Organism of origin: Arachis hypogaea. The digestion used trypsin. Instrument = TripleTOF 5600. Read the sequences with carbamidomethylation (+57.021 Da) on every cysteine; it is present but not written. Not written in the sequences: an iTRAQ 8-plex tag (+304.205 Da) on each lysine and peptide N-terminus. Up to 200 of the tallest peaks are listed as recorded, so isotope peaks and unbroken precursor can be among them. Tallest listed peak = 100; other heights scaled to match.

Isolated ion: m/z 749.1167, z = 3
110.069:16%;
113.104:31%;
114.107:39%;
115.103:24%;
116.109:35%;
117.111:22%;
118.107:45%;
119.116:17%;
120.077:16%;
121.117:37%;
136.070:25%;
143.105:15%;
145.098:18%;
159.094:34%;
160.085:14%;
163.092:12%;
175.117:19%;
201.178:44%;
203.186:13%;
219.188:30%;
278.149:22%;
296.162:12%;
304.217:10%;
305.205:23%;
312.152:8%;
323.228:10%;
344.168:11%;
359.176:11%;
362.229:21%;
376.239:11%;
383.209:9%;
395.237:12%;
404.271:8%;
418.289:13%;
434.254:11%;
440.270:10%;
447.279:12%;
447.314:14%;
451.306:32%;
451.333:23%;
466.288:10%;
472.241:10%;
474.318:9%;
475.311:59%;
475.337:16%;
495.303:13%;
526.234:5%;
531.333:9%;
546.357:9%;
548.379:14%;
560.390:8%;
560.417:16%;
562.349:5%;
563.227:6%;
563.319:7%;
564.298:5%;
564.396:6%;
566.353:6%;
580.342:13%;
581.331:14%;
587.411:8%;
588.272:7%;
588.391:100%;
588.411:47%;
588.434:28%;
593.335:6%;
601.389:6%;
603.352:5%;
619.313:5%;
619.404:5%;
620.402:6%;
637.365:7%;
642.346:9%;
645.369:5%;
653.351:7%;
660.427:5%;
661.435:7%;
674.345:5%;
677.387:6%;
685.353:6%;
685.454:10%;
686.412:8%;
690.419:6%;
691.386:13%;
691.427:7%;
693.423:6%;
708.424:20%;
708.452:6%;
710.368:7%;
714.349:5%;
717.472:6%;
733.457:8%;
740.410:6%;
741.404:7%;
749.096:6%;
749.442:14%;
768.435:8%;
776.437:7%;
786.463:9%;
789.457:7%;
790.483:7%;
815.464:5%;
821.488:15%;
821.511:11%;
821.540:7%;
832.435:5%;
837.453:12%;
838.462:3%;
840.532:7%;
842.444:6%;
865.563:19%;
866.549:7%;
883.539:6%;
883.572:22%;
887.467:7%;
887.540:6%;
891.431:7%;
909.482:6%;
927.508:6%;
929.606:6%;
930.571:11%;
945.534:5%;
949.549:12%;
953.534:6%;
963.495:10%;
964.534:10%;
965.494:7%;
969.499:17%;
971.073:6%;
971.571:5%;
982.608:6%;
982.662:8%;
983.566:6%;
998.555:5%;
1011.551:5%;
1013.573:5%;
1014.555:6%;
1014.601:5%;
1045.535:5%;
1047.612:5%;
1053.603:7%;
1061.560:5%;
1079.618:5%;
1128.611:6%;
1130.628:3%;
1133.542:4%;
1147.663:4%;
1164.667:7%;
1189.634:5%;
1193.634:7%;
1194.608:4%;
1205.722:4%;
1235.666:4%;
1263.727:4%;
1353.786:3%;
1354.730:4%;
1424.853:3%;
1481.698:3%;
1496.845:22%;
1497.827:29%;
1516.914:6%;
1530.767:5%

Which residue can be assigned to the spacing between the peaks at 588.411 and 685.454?
The two peaks differ by 97.043; this matches proline (P), residue mass 97.053.

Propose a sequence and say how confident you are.
GLLPPTVVSQQLQEK
Certainty: very strong
Competing matches: none in contention

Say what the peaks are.
ion	m/z
tag reporter	113.104
tag reporter	114.107
tag reporter	115.103
tag reporter	116.109
tag reporter	117.111
tag reporter	118.107
tag reporter	119.116
tag reporter	121.117
b1	362.229
y5-H2O²⁺	466.288
b2	475.311
a3	560.417
y2-H2O	562.349
b3	588.411
b4	685.454
y3-H2O	690.419
y3-NH3	691.386
y3	708.424
y4	821.511
b6-H2O	865.563
b6	883.572
y5	949.549
y7	1164.667
y8	1263.727
b11	1424.853